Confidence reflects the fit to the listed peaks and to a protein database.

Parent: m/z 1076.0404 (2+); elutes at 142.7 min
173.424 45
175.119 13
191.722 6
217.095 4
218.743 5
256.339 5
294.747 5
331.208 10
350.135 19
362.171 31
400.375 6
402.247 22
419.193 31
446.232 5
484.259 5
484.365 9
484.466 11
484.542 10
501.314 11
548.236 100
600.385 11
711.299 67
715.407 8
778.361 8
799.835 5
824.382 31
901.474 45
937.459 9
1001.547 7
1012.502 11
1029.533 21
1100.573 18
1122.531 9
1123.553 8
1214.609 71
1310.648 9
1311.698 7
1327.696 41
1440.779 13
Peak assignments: y1 at 175.119, y3 at 331.208, y4 at 402.247, y5 at 501.314, y6 at 600.385, y7 at 715.407, y9 at 901.474, y10 at 1029.533, y11 at 1100.573, y12 at 1214.609, y13 at 1327.696, y14 at 1440.779, b3 at 362.171, b4 at 419.193, b5 at 548.236, b6 at 711.299, b7 at 824.382, b8 at 937.459, y10-NH3 at 1012.502, YGE internal at 350.135
Proposed peptides: {"[Formyl]-GIYGEYLINAQGEDVVAGVR": 0.90}
Mods: formylation on the N-terminus; Elemental formula: C95H147N25O32; Calculated mass: 2150.0644 Da; Share of listed intensity explained: 78%; Bond coverage: 15 of 19; Observed mass: 2150.066 Da

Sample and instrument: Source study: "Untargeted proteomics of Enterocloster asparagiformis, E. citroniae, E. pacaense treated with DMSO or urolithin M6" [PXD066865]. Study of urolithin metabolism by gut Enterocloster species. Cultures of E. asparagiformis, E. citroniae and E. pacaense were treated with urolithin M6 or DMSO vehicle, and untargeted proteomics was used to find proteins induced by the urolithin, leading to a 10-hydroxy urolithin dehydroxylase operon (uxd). Experimental condition: material: cell lysate; treatment: vehicle (DMSO); time: 4 h. The digestion used trypsin. The mass spectrometer was Orbitrap Fusion.